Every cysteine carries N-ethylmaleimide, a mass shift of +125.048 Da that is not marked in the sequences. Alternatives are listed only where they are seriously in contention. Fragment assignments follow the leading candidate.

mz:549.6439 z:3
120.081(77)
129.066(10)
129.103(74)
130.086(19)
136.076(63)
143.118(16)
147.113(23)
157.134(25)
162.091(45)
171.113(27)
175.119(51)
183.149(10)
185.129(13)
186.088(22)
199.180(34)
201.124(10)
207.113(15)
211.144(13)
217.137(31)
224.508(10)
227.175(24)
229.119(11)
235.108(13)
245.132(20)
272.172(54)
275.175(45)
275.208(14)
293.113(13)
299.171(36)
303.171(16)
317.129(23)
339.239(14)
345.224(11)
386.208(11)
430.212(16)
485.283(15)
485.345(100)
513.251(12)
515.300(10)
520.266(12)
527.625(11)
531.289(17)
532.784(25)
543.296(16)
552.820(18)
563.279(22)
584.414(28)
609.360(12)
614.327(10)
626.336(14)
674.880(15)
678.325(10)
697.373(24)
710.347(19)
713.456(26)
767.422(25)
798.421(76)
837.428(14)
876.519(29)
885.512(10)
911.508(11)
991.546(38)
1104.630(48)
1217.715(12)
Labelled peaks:
129.103  y1-H2O
130.086  y1-NH3
136.076  imm. Y
143.118  a2
147.113  y1
171.113  b2
275.208  y2
299.171  b3
317.129  internal-GQM
339.239  internal-PLK
430.212  b4
485.345  y4
515.300  a5
543.296  b5
552.820  y9^2
584.414  y5
609.360  y10^2
674.880  y11^2
713.456  y6
767.422  y13^2
876.519  y7
991.546  y8
1104.630  y9
1217.715  y10
Leading candidate: LGQMILDYEVPLKK [confident]
Formula: C76H127N17O21S
Theoretical neutral mass: 1645.9113 Da
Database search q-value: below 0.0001
Protein: Membrane-associated protein Hem (Hem, P55162)
Location: 173-186
Order not fixed by the main ion series: P11-L12

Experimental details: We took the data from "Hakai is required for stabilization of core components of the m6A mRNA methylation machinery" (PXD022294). The origin of the sample is Drosophila melanogaster. The sample: strain: S2R+; material: cells; genotype: control knockdown (lacZ dsRNA). The proteins underwent trypsin digestion. Instrument: Q Exactive Plus; fragmentation: HCD.